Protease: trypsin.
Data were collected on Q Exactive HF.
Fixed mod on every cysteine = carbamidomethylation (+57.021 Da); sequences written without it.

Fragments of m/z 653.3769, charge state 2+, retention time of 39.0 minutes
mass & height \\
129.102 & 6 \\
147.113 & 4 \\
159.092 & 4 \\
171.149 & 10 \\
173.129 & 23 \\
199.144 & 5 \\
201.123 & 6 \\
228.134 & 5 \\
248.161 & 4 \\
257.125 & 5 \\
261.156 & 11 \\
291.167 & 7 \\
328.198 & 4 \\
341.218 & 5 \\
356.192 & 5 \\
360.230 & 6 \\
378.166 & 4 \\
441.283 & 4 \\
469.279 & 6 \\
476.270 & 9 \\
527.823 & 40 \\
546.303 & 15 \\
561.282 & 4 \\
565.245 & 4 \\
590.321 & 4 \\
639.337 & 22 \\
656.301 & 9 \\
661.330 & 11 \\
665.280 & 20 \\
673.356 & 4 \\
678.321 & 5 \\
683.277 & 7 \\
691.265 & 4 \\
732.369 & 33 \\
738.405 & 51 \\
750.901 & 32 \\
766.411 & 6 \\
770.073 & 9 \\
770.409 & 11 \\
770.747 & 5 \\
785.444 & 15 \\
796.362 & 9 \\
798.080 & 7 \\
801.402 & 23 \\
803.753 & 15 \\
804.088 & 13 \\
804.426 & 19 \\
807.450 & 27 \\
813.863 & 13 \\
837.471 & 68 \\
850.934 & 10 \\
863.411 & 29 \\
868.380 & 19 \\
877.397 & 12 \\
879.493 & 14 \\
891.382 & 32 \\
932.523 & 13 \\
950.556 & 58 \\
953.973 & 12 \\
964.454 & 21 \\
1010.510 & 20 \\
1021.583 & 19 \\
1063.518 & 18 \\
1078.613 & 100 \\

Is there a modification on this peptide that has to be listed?
Modifications to report: none.

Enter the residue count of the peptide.
Peptide length = 13 residues.

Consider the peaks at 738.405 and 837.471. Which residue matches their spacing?
The spacing comes out at 99.066. That corresponds to valine (V), residue mass 99.068.

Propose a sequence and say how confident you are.
GAVGALVVYDITK [99%]

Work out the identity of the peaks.
y10: 1078.613
y7: 837.471
y8: 950.556
y6: 738.405
y5: 639.337
y9: 1021.583
y4: 476.270
y1-H2O: 129.102
b6: 469.279
internal-VGAL: 341.218
b3: 228.134
b5: 356.192
internal-VYD: 378.166
y1: 147.113
a6: 441.283
y2: 248.161
a5: 328.198

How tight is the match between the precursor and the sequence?
That is an error of +4.0 ppm, since the calculated m/z is 653.3743.

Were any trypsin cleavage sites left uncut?
No, none.

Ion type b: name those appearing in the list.
b3, b5 and b6.

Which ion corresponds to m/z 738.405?
m/z 738.405, ion y6, the last 6 residues (VYDITK), charge 1+.